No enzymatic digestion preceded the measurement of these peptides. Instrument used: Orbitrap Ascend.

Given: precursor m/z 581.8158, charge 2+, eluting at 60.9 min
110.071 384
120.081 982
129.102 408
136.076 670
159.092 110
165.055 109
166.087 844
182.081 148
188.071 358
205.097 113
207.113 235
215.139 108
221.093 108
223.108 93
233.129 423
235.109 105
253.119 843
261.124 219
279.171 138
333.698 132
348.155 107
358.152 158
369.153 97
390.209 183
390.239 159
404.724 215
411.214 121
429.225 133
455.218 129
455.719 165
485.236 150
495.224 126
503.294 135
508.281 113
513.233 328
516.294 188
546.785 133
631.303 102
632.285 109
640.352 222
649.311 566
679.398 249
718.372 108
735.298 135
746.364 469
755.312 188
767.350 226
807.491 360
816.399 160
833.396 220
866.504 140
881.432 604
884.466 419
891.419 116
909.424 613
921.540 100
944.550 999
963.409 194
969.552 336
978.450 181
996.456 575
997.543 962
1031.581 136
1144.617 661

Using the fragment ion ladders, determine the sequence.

In neutral form, the 2+ precursor at m/z 581.8158 has a mass of 1161.617 Da.

Stepping through the y ions from the C-terminus, beginning from water plus a proton (19.018):
y1 166.087: +147.069 = F
y2 279.171: +113.084 = L/I
y ion 679.398: +400.227 = an open gap
y ion 807.491: +128.093 = K
y ion 944.550: +137.059 = H
y ion 1031.581: +87.031 = S
MH+ exceeds the last y ion by 131.04, corresponding to M

In the b series, reading runs from the N-terminus and begins at a proton (1.007):
b ion 884.466: +883.459 = an open gap
b ion 997.543: +113.077 = L/I
From the final b ion to the full peptide (MH+, water subtracted): 147.07 = F

These steps get as far as MSHK[400.227 Da]LF, leaving the gaps open. Read L as L or I.

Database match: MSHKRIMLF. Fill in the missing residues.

400.227 Da is RIM, whose residues add up to 400.226.
Calculated mass 1161.615 Da; observed 1161.617 Da.

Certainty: very strong, 99%
Ions assigned: Imm-H 110.071 | Imm-F 120.081 | y1 166.087 | y2 279.171 | y8 2+ 516.294 | y5 679.398 | y6 807.491 | b7 884.466 | y7 944.550 | a8 969.552 | b8 997.543 | y8 1031.581
Probably mixed in: KYHGYPYSF, 2+, precursor 581.27. Ions: y2 253.119 | b3 429.225 | y4 513.233 | b5 649.311 | b6 746.364 | b7 909.424 | b8 996.456